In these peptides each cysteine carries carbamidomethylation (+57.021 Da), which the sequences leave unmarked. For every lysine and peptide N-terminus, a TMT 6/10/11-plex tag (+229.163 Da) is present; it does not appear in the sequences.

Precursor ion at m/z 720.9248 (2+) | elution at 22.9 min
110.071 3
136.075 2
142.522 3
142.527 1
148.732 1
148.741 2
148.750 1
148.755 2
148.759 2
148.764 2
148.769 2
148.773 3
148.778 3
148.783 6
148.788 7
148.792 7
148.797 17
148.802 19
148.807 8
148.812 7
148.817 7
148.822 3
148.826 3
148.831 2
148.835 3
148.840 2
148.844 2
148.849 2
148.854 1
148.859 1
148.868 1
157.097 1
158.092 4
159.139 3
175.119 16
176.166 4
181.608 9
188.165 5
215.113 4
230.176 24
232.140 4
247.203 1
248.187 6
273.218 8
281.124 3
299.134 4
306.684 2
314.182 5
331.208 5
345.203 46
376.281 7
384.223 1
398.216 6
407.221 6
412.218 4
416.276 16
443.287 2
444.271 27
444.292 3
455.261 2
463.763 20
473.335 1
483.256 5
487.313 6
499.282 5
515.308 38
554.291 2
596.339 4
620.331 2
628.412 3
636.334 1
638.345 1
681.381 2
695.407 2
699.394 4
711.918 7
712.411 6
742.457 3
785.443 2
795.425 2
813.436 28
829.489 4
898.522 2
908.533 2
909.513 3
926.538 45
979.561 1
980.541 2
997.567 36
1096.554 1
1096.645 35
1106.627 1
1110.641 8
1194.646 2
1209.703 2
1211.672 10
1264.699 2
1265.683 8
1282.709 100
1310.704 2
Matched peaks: {"y(1)": 175.12, "y(2)": 232.14, "y(3)": 331.21, "y(4)": 444.29, "y(6)": 628.41, "y(7)": 742.46, "y(8)": 829.49, "y(9)": 926.54, "y(11)": 1096.65, "b(1)": 345.20, "b(2)": 444.27, "b(3)": 515.31, "b(5)": 699.39, "b(6)": 813.44, "b(8)": 997.57, "b(9)": 1110.64, "b(10)": 1209.70, "y(1)-NH3": 158.09, "y(2)-NH3": 215.11, "y(3)-NH3": 314.18, "y(9)-H2O": 908.53, "y(9)-NH3": 909.51, "y(9)-NH3(2+)": 455.26, "y(10)-H2O": 979.56, "b(5)-H2O": 681.38, "b(6)-H2O": 795.43, "b(8)-NH3": 980.54, "a(2)": 416.28, "a(3)": 487.31, "parent-H2O(2+)": 711.92, "parent-NH3(2+)": 712.41, "VG internal": 157.10, "PSN-H2O internal": 281.12, "PSN internal": 299.13, "PSNL internal": 412.22, "PSNLA internal": 483.26, "PSNLAI internal": 596.34}
First choice: DVAPSNLAIVGR (very high)
Modified residues: only the fixed ones
Molecular formula: C60[13C]4H110N17[15N]O19
Theoretical neutral mass: 1439.8299 Da
Error: +3.6 ppm
Matched intensity: 51%
Organism: Escherichia coli
Termini: one end was not made by the enzyme
Residues the ladder does not order: L7-A8

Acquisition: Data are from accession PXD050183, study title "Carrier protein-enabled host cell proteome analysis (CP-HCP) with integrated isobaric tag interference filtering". Sample organism: Escherichia coli. Sample details: strain: DH5-alpha; material: cell lysate digest; medium: LB broth. The peptides come from proteins digested with trypsin. Precursors were fragmented using HCD; instrument: Orbitrap Fusion.